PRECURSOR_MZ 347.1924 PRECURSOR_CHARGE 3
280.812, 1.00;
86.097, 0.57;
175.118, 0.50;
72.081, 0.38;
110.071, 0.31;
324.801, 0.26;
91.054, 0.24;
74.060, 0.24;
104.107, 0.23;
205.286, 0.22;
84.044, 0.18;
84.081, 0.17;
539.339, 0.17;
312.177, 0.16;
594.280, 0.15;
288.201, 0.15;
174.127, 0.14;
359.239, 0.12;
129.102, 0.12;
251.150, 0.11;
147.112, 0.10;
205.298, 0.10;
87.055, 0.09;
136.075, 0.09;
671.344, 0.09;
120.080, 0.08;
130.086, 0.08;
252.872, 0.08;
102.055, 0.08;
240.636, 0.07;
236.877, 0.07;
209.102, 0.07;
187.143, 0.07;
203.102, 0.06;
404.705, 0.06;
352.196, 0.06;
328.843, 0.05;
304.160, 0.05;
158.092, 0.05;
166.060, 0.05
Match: TLHAGSNALR
Probability correct: 0.99
Modified residues: none
Molecular formula: C43H74N16O14
Matched intensity: 34%
Backbone bonds with an ion: 4 of 9
Taxon: Mus musculus
Residues the ladder does not order: T1-H3, A4-N7
Peak identities: {"y1": 175.118, "y2": 288.201, "y3": 359.239, "b3": 352.196, "y1-NH3": 158.092, "y7-NH3": 671.344, "y8-NH3(2+)": 404.705, "a1": 74.060, "a2": 187.143, "imm L/I": 86.097, "imm N": 87.055, "imm H": 110.071}

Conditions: Organism(s): Mus musculus. Proteolysis: trypsin. Instrument used: Q Exactive. Fragmentation used: HCD.